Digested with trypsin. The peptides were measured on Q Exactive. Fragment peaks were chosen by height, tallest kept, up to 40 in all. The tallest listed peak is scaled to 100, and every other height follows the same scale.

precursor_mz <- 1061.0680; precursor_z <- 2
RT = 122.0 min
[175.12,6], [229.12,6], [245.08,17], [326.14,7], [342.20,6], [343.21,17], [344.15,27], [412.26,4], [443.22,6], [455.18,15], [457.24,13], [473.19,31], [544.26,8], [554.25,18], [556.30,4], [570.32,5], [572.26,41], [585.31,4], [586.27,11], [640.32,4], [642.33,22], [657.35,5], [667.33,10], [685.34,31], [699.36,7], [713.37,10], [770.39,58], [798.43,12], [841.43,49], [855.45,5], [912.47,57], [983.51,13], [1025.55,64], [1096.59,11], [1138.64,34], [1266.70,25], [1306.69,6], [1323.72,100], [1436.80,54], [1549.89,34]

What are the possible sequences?
EVDEVILGQILAAGAGQNPAR
Conf.: confident, 99%

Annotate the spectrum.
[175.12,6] y1, [229.12,6] b2, [245.08,17] int DE, [326.14,7] b3-18, [342.20,6] int EVI, [343.21,17] y3, [344.15,27] b3, [412.26,4] int ILGQ, [443.22,6] int VDEV, [455.18,15] b4-18, [457.24,13] ?, [473.19,31] b4, [544.26,8] a5, [554.25,18] b5-18, [556.30,4] ?, [570.32,5] ?, [572.26,41] b5, [585.31,4] y5, [586.27,11] ?, [640.32,4] ?, [642.33,22] y6, [657.35,5] a6, [667.33,10] b6-18, [685.34,31] b6, [699.36,7] ?, [713.37,10] y7, [770.39,58] y8, [798.43,12] b7, [841.43,49] y9, [855.45,5] b8, [912.47,57] y10, [983.51,13] b9, [1025.55,64] y11, [1096.59,11] b10, [1138.64,34] y12, [1266.70,25] y13, [1306.69,6] y14-17, [1323.72,100] y14, [1436.80,54] y15, [1549.89,34] y16

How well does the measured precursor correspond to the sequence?
Since the calculated m/z is 1061.0686, the error works out to -0.5 ppm.

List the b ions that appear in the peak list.
b2, b3, b4, b5, b6, b7, b8, b9 and b10.